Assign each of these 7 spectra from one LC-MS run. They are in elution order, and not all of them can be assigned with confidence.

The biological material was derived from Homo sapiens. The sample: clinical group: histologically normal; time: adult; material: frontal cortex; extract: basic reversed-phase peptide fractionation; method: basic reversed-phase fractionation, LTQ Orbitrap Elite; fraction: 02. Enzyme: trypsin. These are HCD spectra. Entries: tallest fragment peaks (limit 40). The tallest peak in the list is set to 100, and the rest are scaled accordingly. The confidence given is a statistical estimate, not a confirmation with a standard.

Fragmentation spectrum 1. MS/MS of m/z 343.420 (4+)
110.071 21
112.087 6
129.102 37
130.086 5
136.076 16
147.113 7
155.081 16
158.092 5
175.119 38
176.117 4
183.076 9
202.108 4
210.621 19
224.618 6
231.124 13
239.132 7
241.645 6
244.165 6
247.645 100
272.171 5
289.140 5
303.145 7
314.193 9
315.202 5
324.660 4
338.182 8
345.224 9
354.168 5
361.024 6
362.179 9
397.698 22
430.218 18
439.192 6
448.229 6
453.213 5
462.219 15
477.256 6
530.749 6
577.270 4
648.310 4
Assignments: y_1+ +R = 175.119 | y_3++ +YR = 247.645 | y_5++ +ND = 362.179 | y_6++ +A = 397.698 | y_7++ +E = 462.219 | y_8++ +H = 530.749 | y_8+++ = 354.168 | b_2+ +(pyro)-QA = 183.076 | b_4+ +KH = 448.229 | b_4++ = 224.618 | b_5+ +E = 577.270 | b_5++ = 289.140 | b_6+ +A = 648.310 | b_6++ = 324.660 | b_8++ +ND = 439.192 | y_1-NH3+ = 158.092 | y_2-NH3+ = 314.193 | y_3-NH3+ = 477.256 | y_3-NH3++ = 239.132 | y_7-H2O++ = 453.213 | b_4-H2O+ = 430.218 | a_2+ = 155.081 | Imm-H = 110.071 | Imm-R-NH3 = 112.087 | Imm-Y = 136.076
Best candidate: (pyro)-QAKHEANDYRR (0.99)
Organism: Homo sapiens

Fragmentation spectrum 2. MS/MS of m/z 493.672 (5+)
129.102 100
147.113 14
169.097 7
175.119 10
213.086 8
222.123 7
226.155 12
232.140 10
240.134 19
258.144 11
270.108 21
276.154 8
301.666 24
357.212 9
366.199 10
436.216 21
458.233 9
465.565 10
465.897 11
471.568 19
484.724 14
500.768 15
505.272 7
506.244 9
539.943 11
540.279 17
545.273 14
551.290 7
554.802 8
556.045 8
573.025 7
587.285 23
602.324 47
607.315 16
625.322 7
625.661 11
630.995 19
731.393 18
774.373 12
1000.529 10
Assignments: y_1+ +K = 147.113 | y_2+ +E = 276.154 | y_4+ +TE = 506.244 | y_6+ +PK = 731.393 | y_6++ = 366.199 | y_9+ +PAT = 1000.529 | y_9++ = 500.768 | b_3+ +VKE = 357.212 | y_1-H2O+ = 129.102 | y_2-H2O+ = 258.144
Best candidate: VKEPPKKAEEEKAPATPKTEEK (0.90)
Organism: Homo sapiens

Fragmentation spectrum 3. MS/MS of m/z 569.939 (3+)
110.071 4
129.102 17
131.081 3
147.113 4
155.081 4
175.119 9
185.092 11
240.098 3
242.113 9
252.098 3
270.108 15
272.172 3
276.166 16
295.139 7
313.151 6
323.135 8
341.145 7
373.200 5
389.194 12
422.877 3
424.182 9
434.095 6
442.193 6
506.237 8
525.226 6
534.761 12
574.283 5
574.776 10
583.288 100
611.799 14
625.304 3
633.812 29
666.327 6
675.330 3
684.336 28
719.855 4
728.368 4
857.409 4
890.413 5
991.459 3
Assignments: y_1+ +R = 175.119 | y_2+ +T = 276.166 | y_6++ = 373.200 | y_9++ +GHE = 534.761 | y_10++ +P = 583.288 | y_11++ +T = 633.812 | y_12++ +T = 684.336 | y_13++ +A = 719.855 | b_3+ +(pyro)-QAS = 270.108 | b_4+ +A = 341.145 | b_5+ +T = 442.193 | y_6-NH3+ = 728.368 | y_7-NH3+ = 857.409 | y_10-H2O++ = 574.283 | y_10-NH3++ = 574.776 | y_11-NH3++ = 625.304 | y_12-H2O++ = 675.330 | b_3-H2O+ = 252.098 | b_4-H2O+ = 323.135 | b_5-H2O+ = 424.182 | b_6-H2O+ = 525.226 | a_2+ = 155.081 | a_3+ = 242.113 | a_4+ = 313.151 | internal-SP = 185.092 | Imm-H = 110.071
Best candidate: (pyro)-QASATTPGHESPRETR (0.99)
Organism: Homo sapiens

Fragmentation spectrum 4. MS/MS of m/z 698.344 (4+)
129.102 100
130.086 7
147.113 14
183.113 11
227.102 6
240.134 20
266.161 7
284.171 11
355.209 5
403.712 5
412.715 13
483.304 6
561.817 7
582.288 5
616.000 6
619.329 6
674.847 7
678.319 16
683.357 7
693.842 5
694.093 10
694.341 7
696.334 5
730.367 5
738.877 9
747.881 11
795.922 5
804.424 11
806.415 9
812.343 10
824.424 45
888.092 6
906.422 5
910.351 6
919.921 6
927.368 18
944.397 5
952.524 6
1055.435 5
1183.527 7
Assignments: y_1+ +K = 147.113 | y_2+ +H = 284.171 | y_3+ +A = 355.209 | y_4+ +K = 483.304 | y_7+ +PED = 824.424 | y_7++ = 412.715 | y_8+ +K = 952.524 | y_10++ +GI = 561.817 | y_11++ +D = 619.329 | y_12++ +Q = 683.357 | y_13++ +E = 747.881 | y_14++ +I = 804.424 | b_5+ = 582.288 | b_7+ +DD = 812.343 | b_8+ +D = 927.368 | b_9+ +Q = 1055.435 | b_10+ +K = 1183.527 | b_16++ = 919.921 | y_1-H2O+ = 129.102 | y_1-NH3+ = 130.086 | y_2-H2O+ = 266.161 | y_7-H2O+ = 806.415 | y_7-H2O++ = 403.712 | y_12-NH3++ = 674.847 | y_13-H2O++ = 738.877 | b_8-NH3+ = 910.351 | a_2+ = 183.113 | parent-H2O++++ = 693.842 | parent-NH3++++ = 694.093 | internal-PE = 227.102 | internal-PEDKAH = 678.319 | parent-NH3++++ iso1 = 694.341
Best candidate: (pyro)-QVEKNDDDQKIEQDGIKPEDKAHK (0.99)
Organism: Homo sapiens

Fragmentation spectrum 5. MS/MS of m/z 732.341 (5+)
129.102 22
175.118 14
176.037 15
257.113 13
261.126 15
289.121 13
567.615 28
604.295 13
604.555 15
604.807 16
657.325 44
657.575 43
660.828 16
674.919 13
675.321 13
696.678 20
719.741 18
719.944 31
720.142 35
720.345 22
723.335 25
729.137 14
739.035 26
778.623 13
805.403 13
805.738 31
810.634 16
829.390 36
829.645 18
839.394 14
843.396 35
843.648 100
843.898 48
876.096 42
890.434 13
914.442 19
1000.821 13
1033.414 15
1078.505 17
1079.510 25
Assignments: y_1+ +R = 175.118 | y_13+++ = 567.615 | y_17+++ = 739.035 | y_19+++ +AQ = 805.403 | y_21+++ +PD = 876.096 | y_22+++ +D = 914.442 | y_28^5 = 674.919 | y_19+++ iso1 = 805.738
Best candidate: (carb)-MLGGEEEKDPDAQKKEEERQEALRQQEEER (0.55); else anything else (0.45)

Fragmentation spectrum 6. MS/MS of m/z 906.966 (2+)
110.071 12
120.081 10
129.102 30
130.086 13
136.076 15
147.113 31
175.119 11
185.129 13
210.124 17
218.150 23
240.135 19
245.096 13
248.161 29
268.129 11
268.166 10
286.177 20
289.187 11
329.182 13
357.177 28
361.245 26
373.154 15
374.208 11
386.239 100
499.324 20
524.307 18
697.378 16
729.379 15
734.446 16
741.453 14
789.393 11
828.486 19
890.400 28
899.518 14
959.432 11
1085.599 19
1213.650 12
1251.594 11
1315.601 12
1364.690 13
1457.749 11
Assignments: y_1+ +K = 147.113 | y_2+ +A = 218.150 | y_3+ +A = 289.187 | y_4+ +P = 386.239 | y_5+ +L = 499.324 | y_7+ +LE = 741.453 | y_8+ +S = 828.486 | y_9+ +A = 899.518 | y_10+ +W = 1085.599 | y_11+ +Q = 1213.650 | y_1-H2O+ = 129.102 | y_1-NH3+ = 130.086 | b_14-H2O++ = 789.393 | internal-PAA = 240.135
Best candidate: (carb)-KAEPMQWASLELPAAK (0.95)
Organism: Homo sapiens

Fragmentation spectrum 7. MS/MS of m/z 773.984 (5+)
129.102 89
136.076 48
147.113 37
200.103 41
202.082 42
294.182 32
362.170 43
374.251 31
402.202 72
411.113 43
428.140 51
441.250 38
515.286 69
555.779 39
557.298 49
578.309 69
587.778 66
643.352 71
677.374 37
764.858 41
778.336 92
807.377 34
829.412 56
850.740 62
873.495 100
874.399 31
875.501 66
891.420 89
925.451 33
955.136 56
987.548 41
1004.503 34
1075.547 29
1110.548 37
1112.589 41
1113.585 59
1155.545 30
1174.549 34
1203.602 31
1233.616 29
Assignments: y_3+ +KAR = 374.251 | y_6+ +GPD = 643.352 | y_8+ +GE = 829.412 | y_11+ +PTM(ox) = 1174.549 | y_11++ = 587.778 | y_23+++ = 850.740 | b_7+ = 778.336 | b_8+ +L = 891.420 | b_9+ +L = 1004.503 | b_10+ +A = 1075.547 | b_11+ +Q = 1203.602 | y_11-CH4SO+ = 1110.548 | y_11-CH4SO++ = 555.779 | b_8-NH3+ = 874.399 | Imm-Y = 136.076
Best candidate: GEYKDNALLAQLIQDKLDAYKADDPTM(ox)GEGPDKAR (0.90)
Organism: Homo sapiens